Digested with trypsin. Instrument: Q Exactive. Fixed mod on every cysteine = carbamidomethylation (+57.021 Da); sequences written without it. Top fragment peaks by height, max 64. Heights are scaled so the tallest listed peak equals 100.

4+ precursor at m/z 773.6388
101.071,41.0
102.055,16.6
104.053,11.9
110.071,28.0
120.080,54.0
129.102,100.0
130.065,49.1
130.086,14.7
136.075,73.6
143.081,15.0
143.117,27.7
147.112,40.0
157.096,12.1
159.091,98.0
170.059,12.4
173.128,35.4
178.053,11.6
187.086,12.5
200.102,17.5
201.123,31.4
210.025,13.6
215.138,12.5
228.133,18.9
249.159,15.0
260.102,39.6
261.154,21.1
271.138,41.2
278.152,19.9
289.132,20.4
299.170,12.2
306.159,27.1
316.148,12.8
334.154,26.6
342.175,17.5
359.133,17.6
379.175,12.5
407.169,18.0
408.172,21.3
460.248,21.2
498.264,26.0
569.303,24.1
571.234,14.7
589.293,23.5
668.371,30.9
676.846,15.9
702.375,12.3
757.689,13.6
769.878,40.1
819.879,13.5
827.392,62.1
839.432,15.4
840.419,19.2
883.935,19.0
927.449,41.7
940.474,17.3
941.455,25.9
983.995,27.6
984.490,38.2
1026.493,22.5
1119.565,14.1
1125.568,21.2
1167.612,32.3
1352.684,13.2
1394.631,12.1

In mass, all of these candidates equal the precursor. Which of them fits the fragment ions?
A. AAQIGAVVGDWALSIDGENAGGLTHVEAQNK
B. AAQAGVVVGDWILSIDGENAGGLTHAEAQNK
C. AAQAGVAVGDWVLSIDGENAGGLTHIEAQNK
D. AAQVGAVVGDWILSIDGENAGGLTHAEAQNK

Answer C: AAQAGVAVGDWVLSIDGENAGGLTHIEAQNK.

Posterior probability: 99%
Identified fragments:
mz,ion
101.07,immonium Q
102.06,immonium E
110.07,immonium H
129.10,y1-H2O
130.09,y1-NH3
143.08,b2
147.11,y1
157.10,int GV
159.09,immonium W
173.13,int LS-CO
200.10,int AQ
201.12,int LS
215.14,int LT
228.13,int AGV
261.15,y2
271.14,b3
299.17,int AGVA
316.15,int SID
342.18,b4
359.13,int GDW
460.25,y4
498.26,b6
569.30,b7
589.29,y5
668.37,b8
676.85,y13(2+)
702.38,y6
769.88,y15(2+)
827.39,y16(2+)
839.43,y7
840.42,b10
883.94,y17(2+)
927.45,y18(2+)
940.47,y8
984.00,y19(2+)
984.49,y19(2+) isotope
1026.49,b11
1125.57,b12
1167.61,y11
1352.68,y13